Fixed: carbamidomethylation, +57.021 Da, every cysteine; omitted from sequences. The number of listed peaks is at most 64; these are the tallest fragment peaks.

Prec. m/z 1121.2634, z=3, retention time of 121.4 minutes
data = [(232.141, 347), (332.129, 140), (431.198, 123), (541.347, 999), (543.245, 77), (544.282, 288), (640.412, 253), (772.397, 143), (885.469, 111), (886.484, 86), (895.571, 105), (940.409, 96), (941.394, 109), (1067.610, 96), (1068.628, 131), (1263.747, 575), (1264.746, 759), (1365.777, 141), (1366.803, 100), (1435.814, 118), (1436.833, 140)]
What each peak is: y(2) (232.141), b(3) (332.129), b(4) (431.198), y(5) (541.347), b(5) (544.282), y(6) (640.412), b(7) (772.397), b(8) (885.469), y(9) (895.571), y(11) (1067.610), y(13) (1263.747), y(13) isotope (1264.746), y(15) (1435.814)
Best candidate: AMEVLIDLPGTSTESPADVATPVGDAALVPLVGR [high]
Elemental formula: C147H245N37O50S
Calculated mass: 3360.7487 Da
Intensity explained: 82%
Cleavages seen: 12 of 33
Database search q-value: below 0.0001
Protein: Transcriptional repressor LexA (lexA, A0ACD4BA05)
Protein positions: 81-114

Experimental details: Sample origin: Microbacterium sp. Recorded for this sample: strain: HG3. The digest was prepared with trypsin. Spectra were acquired on Q Exactive HF.